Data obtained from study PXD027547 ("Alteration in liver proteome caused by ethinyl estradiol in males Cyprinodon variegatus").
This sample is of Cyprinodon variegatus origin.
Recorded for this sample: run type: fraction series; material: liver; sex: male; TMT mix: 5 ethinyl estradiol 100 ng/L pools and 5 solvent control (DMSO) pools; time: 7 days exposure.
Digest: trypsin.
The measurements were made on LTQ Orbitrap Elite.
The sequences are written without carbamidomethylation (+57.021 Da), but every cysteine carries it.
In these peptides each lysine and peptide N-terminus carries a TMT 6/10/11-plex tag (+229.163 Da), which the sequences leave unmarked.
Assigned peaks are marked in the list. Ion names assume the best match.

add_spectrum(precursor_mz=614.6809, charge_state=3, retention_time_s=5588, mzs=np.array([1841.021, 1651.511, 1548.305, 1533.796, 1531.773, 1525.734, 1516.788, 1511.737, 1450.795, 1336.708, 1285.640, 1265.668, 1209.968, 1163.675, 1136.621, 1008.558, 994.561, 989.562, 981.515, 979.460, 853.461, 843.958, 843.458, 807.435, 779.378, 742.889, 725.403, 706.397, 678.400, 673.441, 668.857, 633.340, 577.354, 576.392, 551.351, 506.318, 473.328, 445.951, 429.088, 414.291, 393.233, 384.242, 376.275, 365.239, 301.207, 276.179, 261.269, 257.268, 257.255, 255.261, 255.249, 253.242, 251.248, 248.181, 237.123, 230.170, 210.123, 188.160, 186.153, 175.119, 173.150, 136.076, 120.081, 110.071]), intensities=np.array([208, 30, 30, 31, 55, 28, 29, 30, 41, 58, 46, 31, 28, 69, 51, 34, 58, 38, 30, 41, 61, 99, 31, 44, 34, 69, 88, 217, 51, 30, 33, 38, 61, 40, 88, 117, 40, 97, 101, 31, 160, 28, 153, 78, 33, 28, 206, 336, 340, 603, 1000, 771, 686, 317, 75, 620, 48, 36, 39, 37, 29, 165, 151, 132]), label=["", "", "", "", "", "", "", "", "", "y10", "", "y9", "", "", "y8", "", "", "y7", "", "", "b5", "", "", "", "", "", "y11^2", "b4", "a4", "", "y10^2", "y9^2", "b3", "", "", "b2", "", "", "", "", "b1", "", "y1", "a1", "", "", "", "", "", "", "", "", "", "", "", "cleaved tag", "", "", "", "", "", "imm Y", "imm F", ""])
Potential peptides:
  YLAEFATGNNRK, confident
Modifications: only the fixed ones
Calculated mass: 1841.0201 Da
Error: +0.4 ppm
Matched intensity: 26%
Protein match: 14-3-3 protein epsilon (A0A3Q2CZL3)
Precursor neutral mass: 1841.021 Da
Stretches of unproven order: A6-R11